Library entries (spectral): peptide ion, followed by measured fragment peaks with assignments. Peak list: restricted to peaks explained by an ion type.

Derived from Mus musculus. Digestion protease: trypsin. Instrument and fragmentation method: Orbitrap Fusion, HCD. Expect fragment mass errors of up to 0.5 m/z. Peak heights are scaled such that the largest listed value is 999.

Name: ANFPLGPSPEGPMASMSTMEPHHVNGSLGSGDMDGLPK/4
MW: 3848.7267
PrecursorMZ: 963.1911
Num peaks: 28
120.17 45 immonium F
169.12 46 b2-NH3
186.13 465 b2
244.18 253 y2
333.13 211 b3
413.19 79 b4-NH3
414.31 130 y4
415.27 50 y4 13C
430.25 54 b4
543.35 111 b5
583.28 94 b6-NH3
600.32 147 b6
601.29 55 b6 13C
660.37 59 y6
784.33 61 b8
792.52 56 y16^2
832.48 78 y8
909.57 303 y18^2
976.44 174 y10
1023.19 533 y30^3
1039.78 219 y20^2
1084.64 730 y32^3
1103.57 652 y33^3
1133.76 515 y22^2
1173.56 999 y35^3
1242.77 286 y24^2
1343.76 48 y26^2
1420.79 66 y28^2
Estimated confidence: confident, 99%

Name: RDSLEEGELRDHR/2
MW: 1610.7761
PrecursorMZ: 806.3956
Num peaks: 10
175.11 53 y1
272.07 58 b2
312.12 211 y2
728.47 113 y12^2
797.55 999 parent-H2O^2
916.47 24 b8
1282.57 14 b11-H2O
1283.66 34 b11-NH3
1300.56 101 b11
1301.61 54 b11 13C
Estimated confidence: confident, 99%

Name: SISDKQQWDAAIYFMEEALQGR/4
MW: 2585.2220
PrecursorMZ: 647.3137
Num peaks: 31
120.22 141 immonium F
136.05 624 immonium Y
159.03 290 immonium W
173.06 999 a2
175.12 137 y1
201.12 329 b2
232.08 306 y2
343.18 132 y3-NH3
360.21 434 y3
361.18 110 y3 13C
473.28 529 y4
474.26 169 y4 13C
544.35 595 y5
545.33 224 y5 13C
580.24 197 b10^2
672.45 281 b12^2
673.37 636 y6
787.42 143 b7
802.37 590 y7
803.37 296 y7 13C
900.47 128 y15^2
933.44 344 y8
934.40 175 y8 13C
1070.58 131 b9-H2O
1071.60 104 b9-H2O 13C
1080.52 140 y9
1230.62 152 b11
1231.49 91 b11 13C
1243.57 94 y10
1244.57 75 y10 13C
1343.68 87 b12
Estimated confidence: confident, 99%

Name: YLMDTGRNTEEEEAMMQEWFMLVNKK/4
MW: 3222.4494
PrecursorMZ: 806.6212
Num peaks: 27
120.22 31 immonium F
129.15 62 y1-H2O
136.08 353 immonium Y
147.18 38 y1
159.14 51 immonium W
249.16 497 a2
277.18 224 b2
389.33 72 y3
488.37 57 y4
489.36 25 y4 13C
591.40 27 b10^2
601.41 54 y5
661.96 42 y10^2
727.52 90 y11^2
732.61 50 y6
867.84 86 y21^3
879.50 76 y7
893.02 74 y14^2
901.48 200 y22^3
939.79 295 y23^3
977.58 156 y24-NH3^3 or y24-H2O^3
983.46 999 y24^3
1065.51 68 y8
1194.66 68 y9
1195.64 38 y9 13C
1322.66 32 y10
1323.62 31 y10 13C
Estimated confidence: confident, 99%

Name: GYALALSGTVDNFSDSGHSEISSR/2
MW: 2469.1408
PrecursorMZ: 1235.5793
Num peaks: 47
175.19 107 y1
221.15 147 b2
262.11 92 y2
292.18 546 b3
349.20 455 y3
377.25 95 a4
405.20 225 b4
448.26 286 a5
462.28 228 y4
476.23 556 b5
477.30 137 b5 13C
561.33 153 a6
589.32 230 b6
590.33 101 b6 13C
591.34 173 y5
648.35 74 a7
658.36 77 b7-H2O
676.38 134 b7
677.50 75 b7 13C
678.38 303 y6
679.41 93 y6 13C
815.48 129 y7
816.48 173 b9-H2O
872.50 200 y8
915.54 110 b10-H2O
941.70 339 y18^2
959.48 451 y9
960.44 212 y9 13C
998.14 311 y19^2
1033.71 347 y20^2
1074.50 148 y10
1090.22 283 y21^2
1125.79 249 y22^2
1161.57 311 y11
1226.87 999 parent-H2O^2
1308.54 157 y12
1309.60 159 b13
1422.59 296 y13
1423.61 168 y13 13C
1537.61 309 y14
1538.60 219 y14 13C
1636.69 91 y15
1637.71 102 b17-H2O
1794.77 133 y17
1795.72 116 y17 13C
1881.82 108 y18
1882.89 129 y18 13C
Estimated confidence: confident, 99%